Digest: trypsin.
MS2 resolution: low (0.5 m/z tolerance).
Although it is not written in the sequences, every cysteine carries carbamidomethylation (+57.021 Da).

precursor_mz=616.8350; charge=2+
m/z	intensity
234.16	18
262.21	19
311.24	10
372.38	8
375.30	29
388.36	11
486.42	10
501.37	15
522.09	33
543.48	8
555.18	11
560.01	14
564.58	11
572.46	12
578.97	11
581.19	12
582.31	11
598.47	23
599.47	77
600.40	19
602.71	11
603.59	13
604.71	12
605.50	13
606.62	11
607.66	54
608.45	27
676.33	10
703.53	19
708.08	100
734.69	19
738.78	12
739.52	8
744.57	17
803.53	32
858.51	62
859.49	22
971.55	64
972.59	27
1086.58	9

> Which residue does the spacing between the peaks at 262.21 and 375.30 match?
Here the gap is 113.09, a match for leucine or isoleucine (L/I) with its residue mass of 113.08.

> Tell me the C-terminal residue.
The residue is lysine (K).

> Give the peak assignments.
971.55: y8+; 858.51: y7+; 607.66: parent-H2O++; 375.30: b3+; 972.59: y8+ iso1; 859.49: y7+ iso1; 262.21: b2+; 234.16: a2+; 744.57: y6+; 501.37: y4+; 560.01: y9++; 388.36: y3+; 486.42: y8++; 1086.58: b9+

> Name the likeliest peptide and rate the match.
* NFINNELLQK [99%]

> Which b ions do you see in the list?
b2, b3 and b9.

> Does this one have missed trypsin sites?
None were missed.